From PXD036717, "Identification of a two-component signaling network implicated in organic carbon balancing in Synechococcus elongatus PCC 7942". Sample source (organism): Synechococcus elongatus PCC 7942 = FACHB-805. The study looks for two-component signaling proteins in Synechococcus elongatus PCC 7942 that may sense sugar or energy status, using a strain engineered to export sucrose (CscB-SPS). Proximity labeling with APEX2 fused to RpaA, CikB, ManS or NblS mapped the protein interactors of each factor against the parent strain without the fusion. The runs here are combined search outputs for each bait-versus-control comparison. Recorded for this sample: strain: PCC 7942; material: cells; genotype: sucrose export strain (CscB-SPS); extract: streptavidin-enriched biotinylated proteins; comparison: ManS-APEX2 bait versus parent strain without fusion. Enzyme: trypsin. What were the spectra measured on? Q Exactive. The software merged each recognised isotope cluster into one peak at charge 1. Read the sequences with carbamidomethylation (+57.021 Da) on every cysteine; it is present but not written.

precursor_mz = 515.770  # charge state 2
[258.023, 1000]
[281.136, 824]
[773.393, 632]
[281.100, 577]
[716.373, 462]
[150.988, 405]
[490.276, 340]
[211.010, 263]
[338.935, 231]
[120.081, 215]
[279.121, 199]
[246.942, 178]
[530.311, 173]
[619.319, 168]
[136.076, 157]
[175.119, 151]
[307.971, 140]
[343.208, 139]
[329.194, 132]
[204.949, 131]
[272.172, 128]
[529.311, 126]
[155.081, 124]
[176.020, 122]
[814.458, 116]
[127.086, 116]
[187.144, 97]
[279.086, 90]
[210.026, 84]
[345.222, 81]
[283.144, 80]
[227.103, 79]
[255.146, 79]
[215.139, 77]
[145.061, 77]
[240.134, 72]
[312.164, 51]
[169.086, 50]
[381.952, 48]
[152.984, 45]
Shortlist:
  SGLGPEFAPR (firm, 99%)
Explained intensity: 30%
Species: Synechococcus elongatus
Peak annotations: F immonium 120.081, b2+ 145.061, y1+ 175.119, b3-H2O+ 240.134, y2-NH3+ 255.146, y2+ 272.172, y3+ 343.208, y4+ 490.276, y5+ 619.319, y6+ 716.373, y7+ 773.393